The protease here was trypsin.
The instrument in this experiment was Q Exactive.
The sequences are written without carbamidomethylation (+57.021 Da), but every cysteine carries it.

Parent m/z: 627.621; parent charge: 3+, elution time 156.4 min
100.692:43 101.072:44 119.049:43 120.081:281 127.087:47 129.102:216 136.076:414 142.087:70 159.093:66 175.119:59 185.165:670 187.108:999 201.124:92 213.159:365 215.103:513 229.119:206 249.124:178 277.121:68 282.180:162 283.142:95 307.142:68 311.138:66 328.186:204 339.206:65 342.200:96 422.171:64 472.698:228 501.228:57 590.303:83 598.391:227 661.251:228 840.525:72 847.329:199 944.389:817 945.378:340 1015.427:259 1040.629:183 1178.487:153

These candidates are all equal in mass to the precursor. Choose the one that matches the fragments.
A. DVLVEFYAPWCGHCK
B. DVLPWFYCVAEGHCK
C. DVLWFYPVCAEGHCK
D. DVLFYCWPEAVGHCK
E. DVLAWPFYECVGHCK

A
Matched b and y ions: 10 for A, 4 for B, 4 for C, 4 for D and 4 for E.

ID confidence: 99%
Peaks accounted for:
307.142	y2
501.228	y4
661.251	y5
847.329	y6
944.389	y7
472.698	y7^2+
1015.427	y8
1178.487	y9
215.103	b2
328.186	b3
129.102	y1-18
187.108	a2
185.165	int(VL-28)
201.124	int(VE-28)
213.159	int(VL)
229.119	int(VE)
249.124	int(EF-28)
277.121	int(EF)
283.142	int(FY-28)
311.138	int(FY)
342.200	int(LVE)
120.081	imm(F)
136.076	imm(Y)
159.093	imm(W)